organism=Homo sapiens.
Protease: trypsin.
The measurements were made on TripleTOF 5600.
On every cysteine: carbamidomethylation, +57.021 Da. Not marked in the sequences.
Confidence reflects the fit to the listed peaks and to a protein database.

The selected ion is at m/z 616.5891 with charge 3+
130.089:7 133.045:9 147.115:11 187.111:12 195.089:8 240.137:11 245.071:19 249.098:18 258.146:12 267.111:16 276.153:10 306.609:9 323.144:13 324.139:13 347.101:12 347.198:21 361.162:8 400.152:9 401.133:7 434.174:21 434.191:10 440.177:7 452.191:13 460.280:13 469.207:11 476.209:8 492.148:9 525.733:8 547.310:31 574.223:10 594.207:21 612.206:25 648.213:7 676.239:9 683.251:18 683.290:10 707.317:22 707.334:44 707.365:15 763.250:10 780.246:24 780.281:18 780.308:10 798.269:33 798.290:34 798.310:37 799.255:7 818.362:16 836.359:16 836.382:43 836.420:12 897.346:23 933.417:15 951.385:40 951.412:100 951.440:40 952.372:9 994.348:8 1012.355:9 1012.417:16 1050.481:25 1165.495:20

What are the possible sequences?
- EHGQCADVDECSLAEK (99%)

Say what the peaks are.
imm. C(cam) (133.045) | y1 (147.115) | int. HG (195.089) | b2-H2O (249.098) | y2-H2O (258.146) | b2 (267.111) | y2 (276.153) | b5++ (306.609) | int. CAD (347.101) | y3 (347.198) | b4-H2O (434.174) | b8-H2O++ (440.177) | b4 (452.191) | y4 (460.280) | y8++ (476.209) | y9++ (525.733) | y5 (547.310) | b5-H2O (594.207) | b6 (683.251) | y6 (707.334) | b7-H2O (780.281) | b7 (798.290) | y7-H2O (818.362) | y7 (836.382) | b8 (897.346) | y8 (951.412) | y9 (1050.481) | y10 (1165.495)

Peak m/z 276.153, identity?
What appears at m/z 276.153 is y2, namely the last 2 residues (EK), charge 1+.

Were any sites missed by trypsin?
No, none.

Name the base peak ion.
m/z 951.412: y8, the last 8 residues (DECSLAEK), charge 1+.